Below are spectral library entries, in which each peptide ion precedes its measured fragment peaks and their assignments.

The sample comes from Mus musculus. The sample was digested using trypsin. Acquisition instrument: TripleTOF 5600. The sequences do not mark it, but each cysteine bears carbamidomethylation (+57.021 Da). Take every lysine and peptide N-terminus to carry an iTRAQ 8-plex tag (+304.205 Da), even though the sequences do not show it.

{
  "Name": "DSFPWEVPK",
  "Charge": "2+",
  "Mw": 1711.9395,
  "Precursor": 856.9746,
  "peaks": [[141.096, 21.1], [143.104, 27.1], [147.111, 25.6], [201.183, 72.9], [203.184, 45.1], [205.191, 26.1], [219.193, 54.1], [221.196, 30.7], [305.209, 21.2], [392.235, 17.4], [392.251, 19.0, "a1"], [420.240, 43.5, "b1"], [451.315, 69.1, "y1"], [507.270, 26.7, "b2"], [548.355, 54.1], [548.377, 93.9, "y2"], [622.332, 29.4], [626.342, 21.8, "a3"], [636.317, 19.1], [654.339, 72.9, "b3"], [665.442, 18.4], [736.487, 27.4], [750.388, 100.0], [849.568, 38.1], [863.451, 22.8], [863.479, 46.2], [863.505, 22.2], [976.549, 36.5], [976.580, 27.6], [1047.606, 31.5], [1059.613, 37.6, "y6"], [1066.514, 33.7, "b6"], [1165.558, 26.1], [1165.605, 28.3], [1407.831, 82.1], [1408.727, 23.3], [1408.760, 18.0], [1408.789, 20.1], [1408.865, 17.9], [1694.019, 27.2]]
}
Est. probability: 99%

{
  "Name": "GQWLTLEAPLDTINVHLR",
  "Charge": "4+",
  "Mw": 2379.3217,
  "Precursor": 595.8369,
  "peaks": [[110.071, 17.7, "imm. H"], [130.066, 14.1], [132.082, 12.1], [136.076, 14.6], [159.089, 52.7, "imm. W"], [175.118, 11.6, "y1"], [183.148, 32.0], [187.141, 40.8], [187.153, 9.6], [201.182, 16.8], [203.184, 10.1], [215.138, 29.0, "LT internal"], [219.191, 9.2], [251.151, 12.0, "HL internal"], [288.204, 10.6, "y2"], [326.173, 27.4], [362.229, 33.5, "b1"], [376.251, 13.9], [379.261, 14.9], [425.253, 19.3], [427.216, 10.0, "PLDT internal"], [462.293, 23.0, "a2"], [489.328, 14.1], [490.287, 100.0, "b2"], [524.326, 10.0, "y4"], [638.372, 28.8, "y5"], [648.382, 30.3, "a3"], [650.373, 10.7], [676.374, 49.7, "b3"], [751.476, 10.6], [852.498, 39.6, "y7"], [873.491, 10.0, "b5-17"], [950.502, 9.8, "y8-17"], [967.518, 12.6, "y8"], [967.546, 30.8], [1080.626, 15.6, "y9"], [1177.636, 10.6], [1177.672, 21.7, "y10"], [1177.711, 9.5], [1178.693, 13.0]]
}
Est. probability: 99%